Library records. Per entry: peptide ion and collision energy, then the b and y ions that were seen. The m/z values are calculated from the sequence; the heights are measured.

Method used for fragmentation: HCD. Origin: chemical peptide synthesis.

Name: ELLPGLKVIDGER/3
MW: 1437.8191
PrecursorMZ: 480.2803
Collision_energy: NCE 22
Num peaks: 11
243.134 8 b2+
295.151 1 y5++
356.218 2 b3+
361.183 4 y3+
408.732 3 y7++
476.210 7 y4+
493.785 8 y9++
542.311 100 y10++
589.294 3 y5+
598.854 14 y11++
688.362 1 y6+

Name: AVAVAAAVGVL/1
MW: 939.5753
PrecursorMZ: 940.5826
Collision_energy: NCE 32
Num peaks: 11
171.113 11 b2+
242.150 46 b3+
288.192 1 y3+
341.218 28 b4+
387.260 1 y4+
412.255 45 b5+
483.293 100 b6+
554.330 76 b7+
653.398 11 b8+
710.420 18 b9+
809.488 1 b10+

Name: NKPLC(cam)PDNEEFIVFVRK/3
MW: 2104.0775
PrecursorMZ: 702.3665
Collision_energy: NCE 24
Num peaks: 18
243.145 17 b2+
381.255 2 y6++
402.282 2 y3+
454.789 2 y7++
549.351 12 y4+
599.264 5 b10++
613.313 5 b5+
648.419 17 y5+
672.798 7 b11++
729.340 2 b12++
746.893 10 y12++
761.503 7 y6+
826.909 12 y13++
908.572 7 y7+
931.977 100 y15++
1037.614 2 y8+
1197.521 2 b10+
1492.779 5 y12+

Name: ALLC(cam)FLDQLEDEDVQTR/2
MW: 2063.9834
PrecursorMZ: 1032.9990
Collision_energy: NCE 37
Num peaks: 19
175.119 31 y1+
185.128 70 b2+
276.167 17 y2+
298.213 30 b3+
404.225 27 y3+
458.243 7 b4+
503.294 100 y4+
605.312 7 b5+
618.321 29 y5+
718.396 2 b6+
747.363 52 y6+
862.390 36 y7+
991.433 46 y8+
1104.517 40 y9+
1232.575 29 y10+
1347.602 46 y11+
1460.686 28 y12+
1607.755 17 y13+
1767.785 6 y14+

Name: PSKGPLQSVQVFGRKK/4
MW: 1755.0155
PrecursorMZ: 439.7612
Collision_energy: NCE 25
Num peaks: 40
147.113 25 y1+
157.097 6 b3++
185.092 4 b2+
234.134 6 b5++
244.669 2 y4++
275.208 2 y2+
290.676 29 b6++
313.187 6 b3+
318.203 17 y5++
321.203 1 y8+++
350.214 2 y9+++
354.706 12 b7++
367.737 8 y6++
370.208 5 b4+
392.900 3 y10+++
398.222 14 b8++
431.767 24 y7++
447.756 27 b9++
462.945 3 y12+++
467.261 2 b5+
481.301 12 y8++
481.953 2 y13+++
488.330 41 y4+
511.785 33 b10++
524.651 15 y14+++
524.817 100 y9++
537.311 10 b15+++
553.662 91 y15+++
561.319 10 b11++
580.345 38 b6+
588.846 49 y10++
635.399 51 y5+
645.388 10 y11++
693.914 3 y12++
708.404 5 b7+
722.425 25 y13++
734.467 17 y6+
795.436 2 b8+
862.526 6 y7+
894.504 2 b9+

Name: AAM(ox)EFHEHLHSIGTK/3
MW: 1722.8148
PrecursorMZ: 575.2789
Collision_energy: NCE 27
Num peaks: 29
143.081 25 b2+
147.113 8 y1+
248.160 3 y2+
290.117 9 b3+
305.182 7 y3+
321.682 10 y6++
378.224 10 y7++
418.266 3 y4+
419.159 4 b4+
446.754 7 y8++
485.198 10 b8++
505.298 12 y5+
511.275 10 y9++
541.740 4 b9++
579.804 29 y10++
610.269 7 b10++
653.339 36 y11++
703.287 2 b6+
710.327 2 b12++
717.860 61 y12++
738.838 5 b13++
789.362 6 b14++
791.378 100 y13++
826.896 13 y14++
832.329 4 b7+
892.500 3 y8+
969.388 5 b8+
1021.543 4 y9+
1082.472 3 b9+

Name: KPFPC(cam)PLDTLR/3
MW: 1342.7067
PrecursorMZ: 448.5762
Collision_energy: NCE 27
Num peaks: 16
175.119 8 y1+
226.155 19 b2+
288.203 4 y2+
315.657 13 b5++
357.711 25 y6++
364.183 5 b6++
373.223 14 b3+
389.251 23 y3+
420.725 5 b7++
437.726 2 y7++
470.276 9 b4+
504.278 100 y4+
617.362 20 y5+
630.307 68 b5+
714.414 49 y6+
840.444 1 b7+